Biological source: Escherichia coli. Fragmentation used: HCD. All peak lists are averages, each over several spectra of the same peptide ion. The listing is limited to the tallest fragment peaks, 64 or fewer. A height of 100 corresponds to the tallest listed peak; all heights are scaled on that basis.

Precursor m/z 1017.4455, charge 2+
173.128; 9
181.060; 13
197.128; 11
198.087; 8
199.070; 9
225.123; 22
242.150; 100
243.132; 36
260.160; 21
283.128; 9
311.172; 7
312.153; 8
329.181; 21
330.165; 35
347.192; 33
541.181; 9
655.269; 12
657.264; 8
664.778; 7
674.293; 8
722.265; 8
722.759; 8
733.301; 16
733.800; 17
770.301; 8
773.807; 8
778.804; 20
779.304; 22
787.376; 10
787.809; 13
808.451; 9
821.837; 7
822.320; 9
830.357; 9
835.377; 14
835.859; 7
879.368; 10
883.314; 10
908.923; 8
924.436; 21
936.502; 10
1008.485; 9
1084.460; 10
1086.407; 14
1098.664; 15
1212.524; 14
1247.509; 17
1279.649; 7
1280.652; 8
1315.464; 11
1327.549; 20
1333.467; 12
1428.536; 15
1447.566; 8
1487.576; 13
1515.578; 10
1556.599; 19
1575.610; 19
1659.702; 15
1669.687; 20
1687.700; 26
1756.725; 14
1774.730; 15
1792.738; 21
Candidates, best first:
#1 IQSGGC[Carbamidomethyl]AIHC[Carbamidomethyl]QDC[Carbamidomethyl]SISQL | 0.99
Chemical formula: C80H132N26O30S3
Monoisotopic mass: 2032.8765 Da
Matched intensity: 64%
Cleavages seen: 12 of 17
Protein match: Fumarate and nitrate reduction regulatory protein (fnr, P0A9E5)
Residues whose order the peaks leave open: I1-Q2, G4-A7, Q17-L18
Assignments: 225.12 b2-NH3 | 242.15 b2 | 243.13 y2-NH3 | 260.16 y2 | 311.17 b3-H2O | 312.15 b3-NH3 | 329.18 b3 | 330.17 y3-NH3 | 347.19 y3 | 541.18 int(HC[Carbamidomethyl]QD) | 655.27 b12-H2O^2 | 657.26 b7-NH3 | 674.29 b7 | 778.80 b14-H2O^2 | 779.30 b14-H2O^2 13C | 787.38 b8 | 787.81 b14^2 | 924.44 b9 | 1084.46 b10 | 1212.52 b11 | 1247.51 y10 | 1327.55 b12 | 1487.58 b13 | 1556.60 b14-H2O | 1659.70 a15 | 1669.69 b15-H2O | 1687.70 b15 | 1756.73 b16-H2O | 1774.73 b16 | 1792.74 y16